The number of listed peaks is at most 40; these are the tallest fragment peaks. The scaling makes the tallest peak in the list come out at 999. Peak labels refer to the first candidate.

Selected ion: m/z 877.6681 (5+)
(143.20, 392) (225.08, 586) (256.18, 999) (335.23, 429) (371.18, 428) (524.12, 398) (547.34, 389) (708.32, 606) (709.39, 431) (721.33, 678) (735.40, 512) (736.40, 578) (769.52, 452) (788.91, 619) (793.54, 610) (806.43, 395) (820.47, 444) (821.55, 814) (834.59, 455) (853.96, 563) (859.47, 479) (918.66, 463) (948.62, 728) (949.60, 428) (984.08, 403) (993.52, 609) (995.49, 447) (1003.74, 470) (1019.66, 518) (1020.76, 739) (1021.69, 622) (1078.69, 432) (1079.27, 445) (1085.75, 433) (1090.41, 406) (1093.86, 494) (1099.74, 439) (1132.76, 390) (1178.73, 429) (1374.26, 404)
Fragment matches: y(3) +TSK at 335.23, y(5) +VL at 547.34, y(7) +ST at 735.40, y(8) +V at 834.59, y(9) +N at 948.62, y(10) +A at 1019.66, y(11) +L at 1132.76, y(21)^2 at 1099.74, b(7) at 821.55, b(14)^2 at 820.47, b(27)^3 at 993.52, y(9) iso1 at 949.60
Shortlist:
1. LLSH(cam)SLLVTLAC(cam)HHPSDFTPAVHASLDKFLANVSTVLTSK, probability 30%
2. (cam)-LLSHSLLVTLAC(cam)HHPSDFTPAVHASLDKFLANVSTVLTSK, probability 5%
These differ only in where the modification sits.
Measured neutral mass: 4383.304 Da

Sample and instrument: Protease for the digest: trypsin. Fragmentation by HCD. Low-resolution MS/MS; allow 0.5 m/z on fragment masses.